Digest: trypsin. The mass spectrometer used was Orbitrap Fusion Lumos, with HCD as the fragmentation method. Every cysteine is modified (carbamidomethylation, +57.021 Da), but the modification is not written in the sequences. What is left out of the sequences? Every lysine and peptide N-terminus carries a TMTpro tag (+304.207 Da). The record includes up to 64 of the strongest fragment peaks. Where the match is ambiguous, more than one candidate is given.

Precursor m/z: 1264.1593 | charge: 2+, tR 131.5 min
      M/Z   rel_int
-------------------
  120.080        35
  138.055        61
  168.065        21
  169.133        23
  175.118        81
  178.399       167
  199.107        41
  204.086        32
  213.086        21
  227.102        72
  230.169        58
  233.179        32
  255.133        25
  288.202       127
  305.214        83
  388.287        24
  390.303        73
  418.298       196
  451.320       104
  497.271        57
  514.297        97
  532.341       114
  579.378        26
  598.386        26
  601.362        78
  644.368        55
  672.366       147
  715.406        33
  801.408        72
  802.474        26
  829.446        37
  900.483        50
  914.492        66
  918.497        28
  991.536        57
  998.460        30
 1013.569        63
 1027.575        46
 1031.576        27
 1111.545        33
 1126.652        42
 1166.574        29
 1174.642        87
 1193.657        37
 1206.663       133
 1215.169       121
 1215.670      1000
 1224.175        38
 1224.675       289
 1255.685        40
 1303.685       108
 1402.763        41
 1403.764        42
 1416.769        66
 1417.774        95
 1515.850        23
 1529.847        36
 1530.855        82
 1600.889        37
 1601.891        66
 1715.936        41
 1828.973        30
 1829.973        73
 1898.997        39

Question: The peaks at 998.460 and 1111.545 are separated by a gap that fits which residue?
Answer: The distance between the peaks is 113.085, which fits the residue mass of leucine or isoleucine (L/I), 113.084.

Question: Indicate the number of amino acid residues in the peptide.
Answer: 19 amino acid residues.

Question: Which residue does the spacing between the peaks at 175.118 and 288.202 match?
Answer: Taking the difference yields 113.084, in agreement with leucine or isoleucine (L/I), residue mass 113.084.

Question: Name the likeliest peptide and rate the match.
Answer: LNS(ph)NNALIEFLLEGTPEIR
Confidence: very strong, 99%

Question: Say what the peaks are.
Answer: imm(F) (120.080); y1 (175.118); internal TP (199.107); internal PE (227.102); y2 (288.202); tag ion (305.214); a1 (390.303); b1 (418.298); y4-NH3 (497.271); y4 (514.297); b2 (532.341); b3-H3PO4 (601.362); y6 (672.366); b4-H3PO4 (715.406); y7 (801.408); b5-H3PO4 (829.446); b6-H3PO4 (900.483); y8 (914.492); b6 (998.460); b7-H3PO4 (1013.569); y9 (1027.575); b7 (1111.545); b8-H3PO4 (1126.652); y10 (1174.642); p-H3PO4++ (1215.169); b9-H3PO4 (1255.685); y11 (1303.685); b10-H3PO4 (1402.763); b10-H3PO4 isotope (1403.764); y12 (1416.769); y12 isotope (1417.774); b11-H3PO4 (1515.850); y13 (1529.847); y14 (1600.889); y14 isotope (1601.891); y16 (1828.973)

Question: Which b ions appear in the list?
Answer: b1, b2, b6 and b7.

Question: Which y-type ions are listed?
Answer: y1, y2, y4, y6, y7, y8, y9, y10, y11, y12, y13, y14 and y16.